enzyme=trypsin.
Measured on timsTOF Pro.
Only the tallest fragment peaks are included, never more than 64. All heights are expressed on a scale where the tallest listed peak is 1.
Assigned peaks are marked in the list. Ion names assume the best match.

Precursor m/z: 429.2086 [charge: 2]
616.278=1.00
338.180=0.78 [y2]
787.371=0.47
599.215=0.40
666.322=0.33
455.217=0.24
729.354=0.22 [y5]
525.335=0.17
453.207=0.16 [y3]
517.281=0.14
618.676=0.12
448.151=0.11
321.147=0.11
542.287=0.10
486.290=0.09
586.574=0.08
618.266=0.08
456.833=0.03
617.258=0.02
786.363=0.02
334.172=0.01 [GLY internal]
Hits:
* AGLYDYR - very strong
Elemental formula: C39H56N10O12
Matched intensity: 25%
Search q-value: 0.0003
Neutral mass: 856.403 Da
Order taken from the database: A1-G2, L3-Y4, Y6-R7